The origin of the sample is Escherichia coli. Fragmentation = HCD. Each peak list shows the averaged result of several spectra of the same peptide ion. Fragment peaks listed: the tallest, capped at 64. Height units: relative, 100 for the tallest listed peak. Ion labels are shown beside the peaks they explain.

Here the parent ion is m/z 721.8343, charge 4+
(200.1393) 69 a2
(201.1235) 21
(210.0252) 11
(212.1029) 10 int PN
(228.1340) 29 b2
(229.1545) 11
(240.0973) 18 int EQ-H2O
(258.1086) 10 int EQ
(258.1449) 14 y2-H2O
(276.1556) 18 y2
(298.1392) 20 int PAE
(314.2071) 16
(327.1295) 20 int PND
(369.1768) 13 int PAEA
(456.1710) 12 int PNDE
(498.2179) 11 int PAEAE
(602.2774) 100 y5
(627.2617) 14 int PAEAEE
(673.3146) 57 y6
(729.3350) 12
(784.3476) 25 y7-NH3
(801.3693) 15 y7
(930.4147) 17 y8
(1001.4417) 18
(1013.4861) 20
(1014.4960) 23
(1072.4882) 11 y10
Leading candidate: QVPAEAEEMGGEKVEEVAAEQAPNDEK - very likely
PTMs: none
Explained intensity: 78%
Cleavages seen: 7 of 26
Protein: Uncharacterized protein YffS (yffS, P76550)
Location: 131-157